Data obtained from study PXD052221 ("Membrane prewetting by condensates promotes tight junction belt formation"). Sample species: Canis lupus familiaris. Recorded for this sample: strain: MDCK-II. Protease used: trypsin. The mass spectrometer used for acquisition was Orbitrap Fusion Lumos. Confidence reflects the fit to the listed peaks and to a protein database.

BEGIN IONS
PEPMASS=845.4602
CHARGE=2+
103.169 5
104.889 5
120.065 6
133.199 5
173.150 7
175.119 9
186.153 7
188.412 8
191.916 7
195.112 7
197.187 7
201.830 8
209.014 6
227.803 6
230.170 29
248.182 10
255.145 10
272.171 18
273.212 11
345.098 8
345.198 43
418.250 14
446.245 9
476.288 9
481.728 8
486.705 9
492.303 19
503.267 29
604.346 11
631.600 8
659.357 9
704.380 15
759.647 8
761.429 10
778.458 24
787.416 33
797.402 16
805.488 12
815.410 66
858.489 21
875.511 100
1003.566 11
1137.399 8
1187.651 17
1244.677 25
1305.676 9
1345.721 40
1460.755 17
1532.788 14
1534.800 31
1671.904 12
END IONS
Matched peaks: [(175.119, "y1"), (195.112, "int. PP"), (230.170, "cleaved tag"), (255.145, "y2-NH3"), (272.171, "y2"), (345.198, "b1"), (418.250, "a2"), (446.245, "b2"), (476.288, "int. PPPAL"), (503.267, "b3"), (604.346, "int. PPPALQ"), (761.429, "y7-NH3"), (778.458, "y7"), (787.416, "a6"), (797.402, "b6-H2O"), (815.410, "b6"), (858.489, "y8-NH3"), (875.511, "y8"), (1003.566, "y9"), (1187.651, "y11"), (1244.677, "y12"), (1345.721, "y13")]
Ranking:
1. [TMT6plex]-DTGPSQPPPALQPR	very high, 99%
Modifications: a TMT 6/10/11-plex tag on the N-terminus; Molecular formula: C71[13C]4H121N20[15N]O23; Calculated mass: 1688.9049 Da; Mass error: +0.6 ppm; Backbone bonds with an ion: 8 of 13; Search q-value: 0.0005; Protein's organism: Canis lupus; Observed mass: 1688.906 Da; Order not shown by the fragments: P4-S5, P8-Q12